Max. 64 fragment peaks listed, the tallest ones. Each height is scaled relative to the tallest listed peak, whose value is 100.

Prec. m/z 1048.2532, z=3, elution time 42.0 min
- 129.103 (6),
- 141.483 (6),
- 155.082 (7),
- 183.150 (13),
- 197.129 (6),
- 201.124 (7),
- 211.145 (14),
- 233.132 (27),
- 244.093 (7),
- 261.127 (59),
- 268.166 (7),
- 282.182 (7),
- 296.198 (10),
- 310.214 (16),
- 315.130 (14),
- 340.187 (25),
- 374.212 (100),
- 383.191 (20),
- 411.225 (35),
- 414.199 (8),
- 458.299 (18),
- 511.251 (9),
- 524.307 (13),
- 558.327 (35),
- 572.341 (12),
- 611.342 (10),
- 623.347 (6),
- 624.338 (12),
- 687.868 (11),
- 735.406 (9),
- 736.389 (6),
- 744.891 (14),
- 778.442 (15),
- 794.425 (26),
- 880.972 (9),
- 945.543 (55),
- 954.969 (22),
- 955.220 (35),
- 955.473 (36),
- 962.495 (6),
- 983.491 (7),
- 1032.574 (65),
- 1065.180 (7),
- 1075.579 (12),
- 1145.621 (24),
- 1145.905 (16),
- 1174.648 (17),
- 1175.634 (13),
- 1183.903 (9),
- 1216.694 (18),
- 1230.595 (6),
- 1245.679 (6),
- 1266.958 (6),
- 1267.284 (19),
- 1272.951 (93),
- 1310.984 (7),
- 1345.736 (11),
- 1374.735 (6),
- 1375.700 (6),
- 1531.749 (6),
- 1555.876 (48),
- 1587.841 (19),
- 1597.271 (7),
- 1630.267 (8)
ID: ISLYDAKGNLVAENVPLEAISPLYNPTIK
Chance of being right: 90%
Formula: C144H232N34O44; Calculated monoisotopic mass: 3141.6962 Da; Precursor error: +13.2 ppm; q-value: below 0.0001; From protein: Methyl-coenzyme M reductase subunit beta (mcrB, Q6LWZ9); Protein positions: 8-36; Organism: Methanococcus maripaludis; Observed mass: 3141.738 Da; Residues the ladder does not order: I1-S2, L3-N9, P16-L17, A19-I20, P22-L23, P26-K29
Peak annotations: 129.103 [y1-H2O], 201.124 [b2], 296.198 [b3-H2O], 310.214 [internal-VPL], 315.130 [internal-AEN], 340.187 [internal-PLE], 411.225 [internal-PLEA], 414.199 [internal-VAEN], 458.299 [y4], 524.307 [internal-PLEAI], 572.341 [y5], 611.342 [internal-PLEAIS], 623.347 [b12 2+], 687.868 [b13 2+], 735.406 [y6], 744.891 [b14 2+], 778.442 [y14 2+], 794.425 [b15 2+], 945.543 [y8], 962.495 [b9], 1032.574 [y9], 1075.579 [b10], 1174.648 [b11], 1216.694 [y11], 1245.679 [b12], 1345.736 [y12], 1374.735 [b13], 1555.876 [y14], 1587.841 [b15]

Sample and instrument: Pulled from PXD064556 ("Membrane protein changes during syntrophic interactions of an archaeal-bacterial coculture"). The study's record names Nitratidesulfovibrio vulgaris str. Hildenborough and Methanococcus maripaludis S2. Sample details: treatment: monoculture; material: whole cells; medium: CCMA medium, anaerobic, 37 °C; time: stationary phase. The protease here was trypsin. These are HCD spectra acquired on Orbitrap Exploris 480.